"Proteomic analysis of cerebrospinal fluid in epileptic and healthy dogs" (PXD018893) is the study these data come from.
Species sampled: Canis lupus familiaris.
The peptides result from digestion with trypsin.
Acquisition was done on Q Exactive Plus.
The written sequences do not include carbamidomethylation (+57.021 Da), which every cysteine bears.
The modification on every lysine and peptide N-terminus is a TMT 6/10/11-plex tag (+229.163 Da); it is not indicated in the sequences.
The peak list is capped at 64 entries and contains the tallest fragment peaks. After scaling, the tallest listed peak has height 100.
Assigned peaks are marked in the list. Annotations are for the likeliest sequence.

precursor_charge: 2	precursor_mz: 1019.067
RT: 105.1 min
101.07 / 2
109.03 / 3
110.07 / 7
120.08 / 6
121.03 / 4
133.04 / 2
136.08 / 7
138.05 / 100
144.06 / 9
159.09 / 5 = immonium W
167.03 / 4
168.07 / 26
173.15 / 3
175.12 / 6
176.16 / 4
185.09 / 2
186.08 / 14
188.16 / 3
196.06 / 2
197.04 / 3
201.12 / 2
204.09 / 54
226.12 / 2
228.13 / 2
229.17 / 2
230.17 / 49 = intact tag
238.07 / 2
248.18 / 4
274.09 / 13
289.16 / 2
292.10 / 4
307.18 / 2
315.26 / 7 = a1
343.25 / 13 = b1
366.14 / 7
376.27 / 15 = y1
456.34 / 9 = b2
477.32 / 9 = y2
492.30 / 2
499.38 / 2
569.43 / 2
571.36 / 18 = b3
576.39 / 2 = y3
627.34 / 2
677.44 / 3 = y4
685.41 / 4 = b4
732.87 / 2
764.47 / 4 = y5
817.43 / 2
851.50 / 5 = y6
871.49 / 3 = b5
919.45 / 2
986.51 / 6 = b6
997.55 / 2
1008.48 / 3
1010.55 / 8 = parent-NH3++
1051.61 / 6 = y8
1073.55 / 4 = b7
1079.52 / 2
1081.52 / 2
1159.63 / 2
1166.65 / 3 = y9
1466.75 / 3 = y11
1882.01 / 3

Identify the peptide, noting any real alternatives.
LLDNWDSLSSTVTK (0.99)

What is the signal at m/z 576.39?
The ion observed at m/z 576.39 is y3. It represents the last 3 residues (VTK), charge 1+.

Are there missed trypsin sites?
None present.